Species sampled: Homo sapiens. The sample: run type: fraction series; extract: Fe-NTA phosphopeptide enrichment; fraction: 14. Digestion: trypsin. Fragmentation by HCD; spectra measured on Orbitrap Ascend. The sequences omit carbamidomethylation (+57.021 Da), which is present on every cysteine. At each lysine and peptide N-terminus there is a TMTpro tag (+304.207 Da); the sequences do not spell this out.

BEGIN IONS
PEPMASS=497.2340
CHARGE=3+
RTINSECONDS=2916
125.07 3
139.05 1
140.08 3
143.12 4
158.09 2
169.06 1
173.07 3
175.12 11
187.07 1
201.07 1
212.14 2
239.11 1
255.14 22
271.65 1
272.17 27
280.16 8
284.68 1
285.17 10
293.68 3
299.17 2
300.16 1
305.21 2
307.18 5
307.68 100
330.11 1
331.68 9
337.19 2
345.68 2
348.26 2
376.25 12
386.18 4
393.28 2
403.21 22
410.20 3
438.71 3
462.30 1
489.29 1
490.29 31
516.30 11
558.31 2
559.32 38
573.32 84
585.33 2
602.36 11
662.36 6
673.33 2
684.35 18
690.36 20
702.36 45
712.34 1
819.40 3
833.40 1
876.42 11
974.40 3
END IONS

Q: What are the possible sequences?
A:
* ANS[Phospho]MEGLMPR, 0.99

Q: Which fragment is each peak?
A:
175.12 → y1 +R
272.17 → y2 +P
403.21 → y3 +M
516.30 → y4 +L
573.32 → y5 +G
702.36 → y6 +E
833.40 → y7 +M
376.25 → b1 +A
490.29 → b2 +N
974.40 → b6
158.09 → y1-NH3
255.14 → y2-NH3
386.18 → y3-NH3
684.35 → y6-H2O
559.32 → b3-H3PO4
690.36 → b4-H3PO4
819.40 → b5-H3PO4
876.42 → b6-H3PO4
348.26 → a1
462.30 → a2
169.06 → internal EG-H2O
187.07 → internal EG
300.16 → internal EGL
305.21 → intact tag

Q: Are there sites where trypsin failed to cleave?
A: There are none.

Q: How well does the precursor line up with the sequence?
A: From the calculated m/z, 497.2336, an error of +0.7 ppm follows.

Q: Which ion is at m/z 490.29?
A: Peak at m/z 490.29, assigned b2: the first 2 residues (AN), charge 1+.

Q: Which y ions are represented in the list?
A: y1, y2, y3, y4, y5, y6 and y7.